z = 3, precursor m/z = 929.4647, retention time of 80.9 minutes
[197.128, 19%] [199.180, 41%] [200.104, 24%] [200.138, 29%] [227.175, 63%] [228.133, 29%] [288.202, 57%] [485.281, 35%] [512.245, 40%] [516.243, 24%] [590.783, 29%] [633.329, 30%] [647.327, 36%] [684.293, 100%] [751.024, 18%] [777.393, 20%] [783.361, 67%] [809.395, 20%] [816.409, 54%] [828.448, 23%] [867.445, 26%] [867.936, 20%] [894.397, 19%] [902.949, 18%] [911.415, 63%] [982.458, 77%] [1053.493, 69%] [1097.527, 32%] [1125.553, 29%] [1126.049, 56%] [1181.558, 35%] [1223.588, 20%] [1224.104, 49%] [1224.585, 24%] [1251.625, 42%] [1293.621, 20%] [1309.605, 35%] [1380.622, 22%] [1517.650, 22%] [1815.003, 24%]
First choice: [-17.0265]-QFKELLEDHGLLAGAQAAQVGDSYSR
Est. probability: 90%
Alternatives: -
Modified residues: cyclisation to pyroglutamate on the N-terminus
Precursor error: +1.8 ppm
Share of listed intensity explained: 55%
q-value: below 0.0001
Protein match: Probable ATP-dependent RNA helicase DHX34 (DHX34, Q14147)
Protein positions: 686-711
Measured neutral mass: 2785.372 Da
Interpreted peaks: internal LL-CO (199.180), internal AQ (200.104), internal QV-CO (200.138), internal LL (227.175), internal QV (228.133), y4+ (512.245), b4+ (516.243), b10++ (590.783), b11++ (647.327), y6+ (684.293), y7+ (783.361), b16++ (867.445), y8-NH3+ (894.397), y8+ (911.415), y9+ (982.458), y10+ (1053.493), y11+ (1181.558), y13+ (1309.605)

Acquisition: The origin of the sample is Homo sapiens. Experimental condition: strain: HEK293; material: cell lysate; extract: GFP-Trap affinity pull-down. Digestion was done with trypsin. Which instrument and fragmentation? Q Exactive HF-X and HCD.